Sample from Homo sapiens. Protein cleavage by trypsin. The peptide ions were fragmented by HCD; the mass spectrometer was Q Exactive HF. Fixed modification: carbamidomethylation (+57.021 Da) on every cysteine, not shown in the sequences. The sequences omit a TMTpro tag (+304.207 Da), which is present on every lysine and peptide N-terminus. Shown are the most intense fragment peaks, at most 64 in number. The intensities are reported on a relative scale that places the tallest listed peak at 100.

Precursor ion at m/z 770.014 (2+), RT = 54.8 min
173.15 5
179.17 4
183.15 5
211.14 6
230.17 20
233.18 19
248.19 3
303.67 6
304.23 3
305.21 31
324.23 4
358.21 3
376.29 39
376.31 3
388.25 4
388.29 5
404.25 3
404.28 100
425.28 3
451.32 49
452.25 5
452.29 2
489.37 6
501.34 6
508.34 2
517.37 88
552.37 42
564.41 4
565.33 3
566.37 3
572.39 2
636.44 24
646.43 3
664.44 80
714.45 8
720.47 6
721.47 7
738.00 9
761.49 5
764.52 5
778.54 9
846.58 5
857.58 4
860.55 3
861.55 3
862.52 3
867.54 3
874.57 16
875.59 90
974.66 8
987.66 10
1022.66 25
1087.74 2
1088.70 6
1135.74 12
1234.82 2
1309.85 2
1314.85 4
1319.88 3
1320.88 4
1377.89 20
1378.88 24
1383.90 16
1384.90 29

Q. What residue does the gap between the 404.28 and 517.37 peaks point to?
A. The spacing of 113.09 matches leucine or isoleucine (L/I), whose residue mass is 113.08.

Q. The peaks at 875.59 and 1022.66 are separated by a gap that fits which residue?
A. The peaks are 147.07 apart, matching phenylalanine (F) with residue mass 147.07.

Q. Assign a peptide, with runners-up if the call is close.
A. VLFPLLTK
Assignment confidence: almost certain

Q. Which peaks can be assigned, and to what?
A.
- int(PL-28), 183.15
- int(PL), 211.14
- intact tag, 305.21
- int(PLL), 324.23
- int(LFP), 358.21
- a1, 376.29
- b1, 404.28
- int(PLLT), 425.28
- y1, 451.32
- a2, 489.37
- b2, 517.37
- y2, 552.37
- a3, 636.44
- b3-18, 646.43
- b3, 664.44
- b4, 761.49
- y4, 778.54
- a5, 846.58
- y5-18, 857.58
- b5, 874.57
- y5, 875.59
- b6, 987.66
- y6, 1022.66
- b7, 1088.70
- y7, 1135.74

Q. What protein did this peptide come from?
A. Golgi-specific brefeldin A-resistance guanine nucleotide exchange factor 1 (GBF1, Q92538), residues 1593 to 1600.